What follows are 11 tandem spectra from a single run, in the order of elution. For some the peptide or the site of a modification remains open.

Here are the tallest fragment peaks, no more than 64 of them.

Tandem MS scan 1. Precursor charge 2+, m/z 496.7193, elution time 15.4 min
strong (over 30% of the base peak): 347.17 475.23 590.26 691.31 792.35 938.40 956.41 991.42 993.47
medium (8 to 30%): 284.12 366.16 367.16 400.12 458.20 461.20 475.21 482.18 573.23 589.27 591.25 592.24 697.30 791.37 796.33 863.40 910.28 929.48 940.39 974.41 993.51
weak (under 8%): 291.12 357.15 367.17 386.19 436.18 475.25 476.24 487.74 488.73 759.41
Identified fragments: 792.35: y7 | 590.26: y5 | 691.31: y6 | 475.23: y4 | 347.17: y3 | 284.12: b3-H2O | 863.40: y8 | 573.23: y5-NH3 | 458.20: y4-NH3
Proposed peptides:
  EATTDQN[+0.9840]GR 90%

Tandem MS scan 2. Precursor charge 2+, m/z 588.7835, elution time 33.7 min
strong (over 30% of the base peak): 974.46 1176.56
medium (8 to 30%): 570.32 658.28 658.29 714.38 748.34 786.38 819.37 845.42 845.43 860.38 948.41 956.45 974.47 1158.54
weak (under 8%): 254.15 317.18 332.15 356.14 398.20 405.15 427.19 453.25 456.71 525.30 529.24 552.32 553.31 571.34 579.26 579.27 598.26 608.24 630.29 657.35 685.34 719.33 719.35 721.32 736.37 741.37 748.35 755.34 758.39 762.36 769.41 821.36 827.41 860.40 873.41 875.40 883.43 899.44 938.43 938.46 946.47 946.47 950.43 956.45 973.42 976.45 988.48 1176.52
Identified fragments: 974.46: b10 | 1176.56: precursor | 860.38: y9 | 845.42: b9 | 714.38: b8 | 956.45: b10-H2O | 570.32: b6 | 657.35: b7 | 529.24: int. PGVSGM | 827.41: b9-H2O | 946.47: a10 | 988.48: y10 | 453.25: b5-H2O | 332.15: y3 | 317.18: b3 | 405.15: int. SGME | 398.20: int. PGVSG | 552.32: b6-H2O | 254.15: int. PGV
Proposed peptides:
  TSKPGVSGMEPS 99%

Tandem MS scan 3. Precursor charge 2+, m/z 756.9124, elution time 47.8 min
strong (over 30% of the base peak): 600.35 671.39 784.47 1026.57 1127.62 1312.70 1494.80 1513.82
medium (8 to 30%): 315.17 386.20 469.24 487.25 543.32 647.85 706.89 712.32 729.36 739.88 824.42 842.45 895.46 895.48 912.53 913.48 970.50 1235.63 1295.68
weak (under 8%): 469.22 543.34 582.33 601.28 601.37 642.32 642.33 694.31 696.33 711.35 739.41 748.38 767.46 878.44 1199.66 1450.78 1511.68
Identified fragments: -
Proposed peptides: none found

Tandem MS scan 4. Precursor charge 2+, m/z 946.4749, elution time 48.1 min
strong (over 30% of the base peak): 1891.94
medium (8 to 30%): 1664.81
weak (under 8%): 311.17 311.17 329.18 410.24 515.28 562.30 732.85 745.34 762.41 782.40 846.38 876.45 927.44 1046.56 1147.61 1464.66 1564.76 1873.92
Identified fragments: 1891.94: precursor | 1664.81: y15 | 410.24: b4-H2O | 762.41: y6 | 876.45: y7 | 562.30: y4 | 1046.56: y9 | 329.18: b3 | 745.34: b7 | 846.38: b8 | 515.28: b5 | 311.17: b3-H2O | 1147.61: y10 | 782.40: y14++ | 732.85: y13++ | 927.44: b9-H2O
Proposed peptides:
  NITVSDDTVANTVDK[+57.0215]SR 65%
  NITVSDDTVANTVD[+57.0215]KSR 5%
  something unlisted 30%
Positional isomers that this scan does not fully resolve.

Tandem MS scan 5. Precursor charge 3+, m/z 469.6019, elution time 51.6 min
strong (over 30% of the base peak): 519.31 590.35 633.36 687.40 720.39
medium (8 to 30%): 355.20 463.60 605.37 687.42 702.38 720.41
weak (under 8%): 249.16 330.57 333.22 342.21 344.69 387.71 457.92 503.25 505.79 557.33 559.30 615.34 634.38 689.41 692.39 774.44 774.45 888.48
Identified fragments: 687.40: y7 | 590.35: y6 | 633.36: b5 | 720.39: b6 | 519.31: y5 | 702.38: b6-H2O | 605.37: a5 | 355.20: int. PASV | 463.60: precursor-H2O+++ | 333.22: y3 | 888.48: b8 | 774.44: y8
Proposed peptides:
  KVEIYSPASVVSK 90%

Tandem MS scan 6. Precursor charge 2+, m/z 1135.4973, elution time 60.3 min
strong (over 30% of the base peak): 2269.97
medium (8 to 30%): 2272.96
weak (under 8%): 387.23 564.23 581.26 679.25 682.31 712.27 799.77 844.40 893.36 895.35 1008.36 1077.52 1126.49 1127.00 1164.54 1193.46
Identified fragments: 2269.97: precursor | 1193.46: b11 | 682.31: y6 | 1077.52: y10 | 1126.49: precursor-H2O++ | 679.25: b6 | 564.23: b5 | 581.26: y5 | 893.36: b8 | 1008.36: b9
Proposed peptides:
  ADDVYDDVDGQPQGLTGN[+0.9840]DFK 85%
  something unlisted 15%

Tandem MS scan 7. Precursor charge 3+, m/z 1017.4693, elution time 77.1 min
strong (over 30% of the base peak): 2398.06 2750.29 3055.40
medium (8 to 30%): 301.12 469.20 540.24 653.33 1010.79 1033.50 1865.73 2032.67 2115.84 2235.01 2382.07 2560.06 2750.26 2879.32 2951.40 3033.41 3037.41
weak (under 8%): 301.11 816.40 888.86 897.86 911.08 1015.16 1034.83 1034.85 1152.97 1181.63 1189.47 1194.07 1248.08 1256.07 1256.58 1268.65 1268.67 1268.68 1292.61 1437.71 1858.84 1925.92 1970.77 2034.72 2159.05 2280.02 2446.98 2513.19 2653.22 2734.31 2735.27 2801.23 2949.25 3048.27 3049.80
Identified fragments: 2750.29: y24 | 2398.06: y20 | 653.33: b8 | 2235.01: y19 | 540.24: b7 | 2879.32: y25 | 469.20: b6 | 301.12: b4 | 1256.58: y21++ M+1 | 816.40: b9 | 1858.84: y16 | 1256.07: y21++ | 2653.22: y23
Proposed peptides:
  GGGEPAAIYFDNSQTGW[+15.9949]YLGM[+15.9949]DKDGQLK 30%
  something unlisted 70%

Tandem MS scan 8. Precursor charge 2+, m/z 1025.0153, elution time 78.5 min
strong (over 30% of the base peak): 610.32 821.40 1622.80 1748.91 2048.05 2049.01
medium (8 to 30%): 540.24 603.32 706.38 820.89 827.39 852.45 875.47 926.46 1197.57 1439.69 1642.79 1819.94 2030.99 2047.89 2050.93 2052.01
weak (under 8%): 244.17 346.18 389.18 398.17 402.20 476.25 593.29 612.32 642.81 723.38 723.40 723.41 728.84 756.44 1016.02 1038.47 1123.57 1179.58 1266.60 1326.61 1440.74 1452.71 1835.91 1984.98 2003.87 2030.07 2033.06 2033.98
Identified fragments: 2049.01: precursor | 1748.91: y16 | 610.32: b6 | 706.38: b7-NH3 | 827.39: y7 | 1819.94: y17 | 852.45: b8 | 540.24: y4 | 1197.57: y11 | 1439.69: y13 | 926.46: y8 | 723.40: b7 | 398.17: b4 | 593.29: b6-NH3 | 1326.61: y12 | 1123.57: b11 | 1179.58: y11-H2O | 1016.02: precursor-H2O++
Proposed peptides:
  DNAPLVLEN[+0.9840]GVVSLSSDYR 90%

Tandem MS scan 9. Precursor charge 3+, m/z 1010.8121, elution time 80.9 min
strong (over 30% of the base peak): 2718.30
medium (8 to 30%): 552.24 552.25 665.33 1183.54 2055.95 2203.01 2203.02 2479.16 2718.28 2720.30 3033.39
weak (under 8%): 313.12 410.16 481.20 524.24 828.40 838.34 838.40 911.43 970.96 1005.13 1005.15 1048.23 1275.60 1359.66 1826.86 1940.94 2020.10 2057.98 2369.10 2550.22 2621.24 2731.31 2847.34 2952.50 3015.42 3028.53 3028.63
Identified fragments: 665.33: b8 | 2479.16: y21 | 552.24: b7 | 2203.01: y19 | 1183.54: y20++ | 2055.95: y18 | 828.40: b9 | 1940.94: y17 | 1005.13: precursor-NH3+++ | 1826.86: y16 | 524.24: a7 | 970.96: y17++
Proposed peptides:
  GGGEPAT[-18.0106]IYFDNSQTGWYLGMDKDGQLK 25%
  GGGE[-18.0106]PATIYFDNSQTGWYLGMDKDGQLK 10%
  something unlisted 65%
Positional isomers that this scan does not fully resolve.

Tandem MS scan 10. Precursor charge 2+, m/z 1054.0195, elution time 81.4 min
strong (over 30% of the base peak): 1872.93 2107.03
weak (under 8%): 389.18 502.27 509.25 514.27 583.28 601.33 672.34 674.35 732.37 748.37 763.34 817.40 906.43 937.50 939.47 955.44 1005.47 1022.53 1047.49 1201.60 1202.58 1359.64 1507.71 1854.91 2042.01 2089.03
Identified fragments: 601.33: b6 | 502.27: b5 | 1005.47: y8 | 389.18: b4 | 732.37: b7 | 763.34: y6
Proposed peptides:
  AYPGLVMSAPIELMEEAQR picked at isotope +2 85%
  something unlisted 15%

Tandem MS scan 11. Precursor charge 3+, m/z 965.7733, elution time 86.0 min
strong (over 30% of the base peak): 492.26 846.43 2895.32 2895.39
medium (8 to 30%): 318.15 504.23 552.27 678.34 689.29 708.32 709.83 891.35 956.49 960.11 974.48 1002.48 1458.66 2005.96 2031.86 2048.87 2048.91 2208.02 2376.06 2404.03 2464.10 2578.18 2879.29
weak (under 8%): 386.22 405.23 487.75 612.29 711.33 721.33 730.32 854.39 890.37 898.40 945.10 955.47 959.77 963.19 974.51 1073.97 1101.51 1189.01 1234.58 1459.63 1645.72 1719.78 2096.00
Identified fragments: 846.43: y7 | 492.26: y4 | 689.29: b7 | 2031.86: b19-H2O | 974.48: y8 | 891.35: b9 | 2404.03: b22 | 960.11: precursor-NH3+++ | 2578.18: y23 | 678.34: y5 | 956.49: y8-H2O | 504.23: int. WSVM | 709.83: y11++ | 552.27: y9++ | 318.15: b3 | 405.23: y3 | 1645.72: b16-H2O | 1459.63: b15-H2O | 854.39: y14++ | 1101.51: b11 | 487.75: y8++ | 959.77: precursor-H2O+++
Proposed peptides:
  SMVN[+0.9840]ANASDPLSSTTWEEQPAWSVMR 45%
  SMVNAN[+0.9840]ASDPLSSTTWEEQPAWSVMR 45%
  something unlisted 10%
Positional isomers that this scan does not fully resolve.

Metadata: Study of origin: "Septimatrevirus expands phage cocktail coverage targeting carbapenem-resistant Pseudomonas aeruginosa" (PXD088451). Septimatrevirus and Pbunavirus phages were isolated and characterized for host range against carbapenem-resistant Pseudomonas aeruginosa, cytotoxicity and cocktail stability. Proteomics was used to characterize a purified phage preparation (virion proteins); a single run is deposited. Cleaved with trypsin. The spectra were recorded on timsTOF HT.